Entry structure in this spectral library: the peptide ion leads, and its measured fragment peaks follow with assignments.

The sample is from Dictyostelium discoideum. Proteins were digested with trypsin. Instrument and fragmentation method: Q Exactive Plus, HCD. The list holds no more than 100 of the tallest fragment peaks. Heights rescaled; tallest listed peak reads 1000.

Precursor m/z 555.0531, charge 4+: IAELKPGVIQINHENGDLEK
(129.103 1000) (y1-18) | (130.087 103) (y1-17) | (136.076 285) | (143.118 21) | (145.061 18) (internal-GD-28) | (147.113 168) (y1) | (155.082 213) (internal-PG) | (157.097 21) (internal-GV) | (157.134 338) (a2) | (158.092 20) |
(171.113 17) | (172.071 19) (internal-NG) | (173.055 23) (internal-GD) | (173.093 103) (internal-AE-28) | (173.128 41) | (175.120 83) | (178.053 105) | (185.129 341) (b2) | (185.164 20) | (197.128 47) |
(201.087 172) (internal-AE) | (201.124 50) | (210.025 93) | (215.140 105) (internal-EL-28) | (223.107 37) | (226.155 55) (internal-KP) | (230.078 18) | (237.123 37) | (240.133 60) | (242.151 72) (internal-IQ) |
(242.186 168) (internal-LK) | (243.134 46) (internal-EL) | (252.110 17) (internal-NH) | (254.150 204) (internal-PGV) | (258.145 110) (y2-18) | (260.196 43) | (276.158 57) (y2) | (287.099 23) (internal-NGD) | (314.171 72) (b3) | (339.239 52) (internal-LKP) |
(367.235 59) (internal-PGVI) | (371.230 43) (y3-18) | (378.212 18) | (382.245 37) (internal-KPGV) | (388.256 22) | (389.242 126) (y3) | (460.289 41) | (471.219 41) (y8^2) | (495.296 49) (internal-PGVIQ) | (498.934 60) |
(528.241 19) (y9^2) | (539.978 19) | (540.253 61) | (540.506 86) | (544.758 64) | (545.005 58) | (550.800 21) (precursor-17^4) | (551.259 116) | (551.508 132) | (553.204 41) |
(561.344 108) | (567.784 47) | (584.786 48) (y10^2) | (597.650 21) (y16^3) | (597.984 67) | (605.271 19) | (635.348 97) (y17^3) | (638.306 18) | (640.300 63) (y11-17^2) | (641.294 18) |
(645.826 46) | (648.815 64) (y11^2) | (664.404 23) | (672.358 194) | (675.338 68) (y6) | (678.361 594) (y18^3) | (678.473 20) | (696.367 43) | (702.040 807) (y19^3) | (705.360 70) (y12^2) |
(747.896 18) | (755.417 17) | (780.330 20) | (783.405 44) (y14^2) | (786.368 16) (y7-18) | (804.371 75) (y7) | (808.495 52) (b8) | (822.918 20) (y15-18^2) | (823.417 98) (y15-17^2) | (831.927 408) (y15^2) |
(870.453 19) | (880.469 40) | (891.364 17) | (895.977 57) (y16^2) | (941.436 53) (y8) | (1055.488 72) (y9) | (1168.577 37) (y10) | (1274.628 48) | (1275.606 22) | (1296.623 19) (y11)
Confidence: 0.99

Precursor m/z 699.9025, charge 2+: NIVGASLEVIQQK
(125.060 27) | (127.290 19) | (129.102 150) (y1-18) | (130.065 48) | (130.086 94) (y1-17) | (136.076 110) | (141.092 23) | (141.102 43) | (147.113 114) (y1) | (155.117 174) |
(157.099 29) (internal-VG) | (158.092 27) | (159.078 21) (internal-AS) | (159.092 45) | (160.042 22) | (173.128 38) (internal-SL-28) | (175.085 23) | (175.118 99) | (178.054 360) | (183.113 146) (internal-SL-18) |
(183.148 30) | (185.165 32) | (186.087 22) | (200.140 1000) (a2) | (201.124 47) (internal-SL) | (210.025 133) | (215.139 40) (internal-LE-28) | (216.098 23) (internal-GAS) | (217.083 23) | (226.118 28) |
(228.134 616) (b2) | (228.180 25) | (229.117 41) (internal-EV) | (240.097 32) | (240.134 35) | (242.150 33) (internal-IQ) | (243.110 38) | (243.134 35) (internal-LE) | (257.160 38) (y2-18) | (258.144 37) (y2-17) |
(272.172 48) | (275.172 44) (y2) | (296.196 26) | (297.156 26) | (327.203 188) (b3) | (368.198 25) | (385.221 110) (y3-18) | (386.205 130) (y3-17) | (403.234 117) (y3) | (404.232 30) |
(455.263 28) (b5) | (473.081 28) | (516.316 130) (y4) | (557.297 38) | (562.227 38) | (579.330 28) | (586.341 139) (y11^2) | (602.365 26) | (615.384 32) (y5) | (647.877 31) |
(744.425 95) (y6) | (817.959 26) | (857.514 39) (y7) | (883.490 39) (b9) | (896.451 40) | (944.544 149) (y8) | (996.582 80) (b10) | (997.561 98) (y9-18) | (1015.584 36) (y9) | (1072.600 415) (y10) |
(1116.799 30) | (1171.671 245) (y11)
Confidence: 0.99

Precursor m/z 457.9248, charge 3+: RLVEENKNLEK
(129.103 1000) (y1-18) | (130.087 530) (y1-17) | (132.043 59) | (135.750 56) | (136.075 85) | (147.113 547) (y1) | (150.054 337) | (154.096 62) | (156.077 82) | (165.139 51) |
(175.086 71) | (175.118 63) | (181.096 65) | (191.081 51) | (195.113 63) | (200.139 69) (internal-NL-28) | (208.108 208) | (209.091 48) | (217.081 53) | (225.172 71) |
(226.118 140) | (228.134 60) (internal-NL) | (229.097 60) | (231.251 56) | (235.118 253) | (240.134 115) | (242.197 63) (a2) | (249.098 79) | (253.165 59) (b2-17) | (258.145 208) (y2-18) |
(259.627 80) | (266.125 97) | (267.108 79) | (270.192 250) (b2) | (276.154 72) (y2) | (283.143 61) | (291.352 50) | (297.123 248) | (307.143 74) | (325.119 120) |
(337.150 86) | (341.266 241) (a3) | (353.569 53) | (369.262 467) (b3) | (373.213 89) (y6^2) | (373.671 62) | (389.237 57) (y3) | (396.187 75) | (439.842 101) | (440.246 80) |
(452.248 112) (precursor-17^3) | (470.311 103) (a4) | (483.755 67) (b8-17^2) | (498.303 515) (b4) | (503.282 218) (y4) | (503.747 81) | (518.249 347) | (519.245 66) | (539.259 77) | (587.791 89) |
(589.285 106) | (599.350 126) (a5) | (604.820 75) (b10-17^2) | (610.332 73) | (613.336 91) (b10^2) | (627.345 333) (b5) | (631.315 95) | (741.393 288) (b6) | (742.380 113) | (758.416 117) |
(869.487 72) (b7) | (957.876 69) | (1036.540 71)
Confidence: 0.99

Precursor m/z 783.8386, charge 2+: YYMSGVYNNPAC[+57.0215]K
(129.102 200) (y1-18) | (131.085 59) | (133.101 55) | (136.067 59) | (136.076 1000) (Imm-Y) | (141.068 44) | (151.075 59) | (160.871 46) | (161.096 43) | (178.053 188) |
(210.026 75) | (227.908 41) | (299.139 675) (a2) | (307.144 247) (y2) | (327.134 460) (b2) | (378.179 65) (y3) | (475.232 330) (y4) | (639.890 60) | (701.297 63) (b6) | (703.322 86) (y6) |
(866.385 312) (y7) | (1109.513 232) (y10) | (1143.636 67) | (1211.345 57) | (1240.552 108) (y11)
Confidence: 0.99

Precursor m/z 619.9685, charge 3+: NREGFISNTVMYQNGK
(129.103 176) (y1-18) | (130.086 56) (y1-17) | (136.076 273) (Imm-Y) | (147.112 97) (y1) | (155.117 37) | (173.128 111) (internal-IS-28) | (175.118 76) | (178.053 123) | (181.097 32) | (184.072 30) (internal-SN-18) |
(185.165 93) | (198.087 62) (internal-NT-18) | (201.124 89) (internal-IS) | (202.082 94) (internal-SN) | (203.120 35) | (204.135 114) (y2) | (210.025 79) | (212.103 79) | (216.098 71) (internal-NT) | (228.134 59) |
(230.128 65) | (231.113 66) | (248.140 74) | (254.124 75) (b2-17) | (258.125 34) | (267.115 69) | (270.193 108) | (283.140 86) | (285.120 59) (internal-SNT-18) | (292.130 89) (internal-YQ) |
(301.150 95) (y3-17) | (301.187 145) | (303.131 30) (internal-SNT) | (318.177 195) (y3) | (358.175 58) | (370.671 111) (y6^2) | (384.187 59) | (398.169 31) | (402.705 31) (b7^2) | (423.165 30) |
(428.228 72) (y4-18) | (429.210 140) (y4-17) | (446.235 74) (y4) | (457.218 81) (b4) | (461.726 32) (y8-18^2) | (481.289 69) | (487.740 68) | (501.245 300) (b9-18^2) | (507.253 33) | (510.251 368) (b9^2) |
(536.780 77) | (542.271 31) | (545.784 69) | (550.779 239) (b10-18^2) | (552.325 75) | (553.256 68) | (559.785 90) (b10^2) | (562.260 538) (y10-18^2) | (564.259 100) | (571.269 228) (y10^2) |
(576.289 172) (a5) | (589.291 35) | (598.291 80) | (603.286 77) | (604.285 386) (b5) | (606.803 73) | (609.300 422) (y5) | (610.854 177) | (611.347 215) | (611.786 317) |
(613.965 474) (precursor-18^3) | (625.307 30) (b11^2) | (625.809 32) (b11^2 iso1) | (636.379 30) | (667.351 127) | (689.375 164) (a6) | (717.367 323) (b6) | (723.318 59) (y6-17) | (740.339 1000) (y6) | (747.415 33) |
(765.426 95) | (767.374 68) | (786.393 75) (b7-18) | (804.399 147) (b7) | (812.433 35) | (822.402 63) | (839.411 261) (y7) | (864.494 77) | (918.432 107) (b8) | (940.453 189) (y8) |
(963.565 58) | (977.498 68) | (991.491 62) (a9) | (1001.482 154) (b9-18) | (1019.505 153) (b9) | (1029.525 86) | (1054.508 36) (y9) | (1118.555 31) (b10) | (1123.514 272) (y10-18) | (1141.526 134) (y10)
Confidence: 0.99